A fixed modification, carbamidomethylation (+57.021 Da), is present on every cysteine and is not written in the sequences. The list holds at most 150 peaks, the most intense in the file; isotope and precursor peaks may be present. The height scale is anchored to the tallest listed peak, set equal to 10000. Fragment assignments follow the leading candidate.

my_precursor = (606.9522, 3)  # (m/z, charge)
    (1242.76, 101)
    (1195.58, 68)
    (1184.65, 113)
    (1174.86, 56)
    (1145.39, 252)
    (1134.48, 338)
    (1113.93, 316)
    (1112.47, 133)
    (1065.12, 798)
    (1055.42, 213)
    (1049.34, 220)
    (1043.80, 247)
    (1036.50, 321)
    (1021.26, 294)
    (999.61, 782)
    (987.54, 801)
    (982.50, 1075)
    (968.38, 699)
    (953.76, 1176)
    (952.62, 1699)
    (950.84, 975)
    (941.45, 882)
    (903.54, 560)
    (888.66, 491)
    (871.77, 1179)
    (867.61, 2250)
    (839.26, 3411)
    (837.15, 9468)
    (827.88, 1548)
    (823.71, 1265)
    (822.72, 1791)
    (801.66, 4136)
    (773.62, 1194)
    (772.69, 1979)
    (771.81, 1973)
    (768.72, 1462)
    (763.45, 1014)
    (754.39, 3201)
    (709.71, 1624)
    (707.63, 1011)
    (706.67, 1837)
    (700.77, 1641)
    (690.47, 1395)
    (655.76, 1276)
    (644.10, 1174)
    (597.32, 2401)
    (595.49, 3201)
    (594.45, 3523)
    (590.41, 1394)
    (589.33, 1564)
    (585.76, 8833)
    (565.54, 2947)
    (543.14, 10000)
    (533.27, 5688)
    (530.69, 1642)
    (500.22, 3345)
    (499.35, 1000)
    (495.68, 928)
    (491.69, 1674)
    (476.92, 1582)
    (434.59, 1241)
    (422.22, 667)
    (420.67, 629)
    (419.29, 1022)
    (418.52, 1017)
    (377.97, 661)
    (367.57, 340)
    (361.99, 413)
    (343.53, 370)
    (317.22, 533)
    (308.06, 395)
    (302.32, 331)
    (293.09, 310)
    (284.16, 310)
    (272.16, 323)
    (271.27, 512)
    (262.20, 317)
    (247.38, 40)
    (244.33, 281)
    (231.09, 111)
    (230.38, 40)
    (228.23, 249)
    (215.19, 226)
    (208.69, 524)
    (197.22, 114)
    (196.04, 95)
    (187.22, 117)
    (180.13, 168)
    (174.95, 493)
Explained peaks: {"419.29": "y7^2", "434.59": "b8^2", "476.92": "y8^2", "491.69": "b9^2", "533.27": "y9^2", "565.54": "b10^2", "690.47": "y6", "754.39": "b7", "867.61": "b8", "952.62": "y8", "953.76": "y8 iso1", "982.50": "b9"}
Top hit: [Acetyl]-M[Oxidation]PGPPESLDM[Oxidation]GPLTFR (confidence 0.90)
Chemical formula: C79H123N19O26S2
Error: +1.1 ppm
Intensity explained: 21%
Cleavages seen: 4 of 15
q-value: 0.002
Observed mass: 1817.835 Da
Stretches of unproven order: M1-S7, G11-R16

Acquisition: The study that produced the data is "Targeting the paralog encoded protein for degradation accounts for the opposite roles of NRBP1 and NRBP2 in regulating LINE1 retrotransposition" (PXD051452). The sample comes from Homo sapiens. Conditions of this sample: strain: MCF-7; material: cells; extract: immunoprecipitate, in-gel trypsin digest. Proteolysis: trypsin. MS2 resolution: low (0.5 m/z tolerance).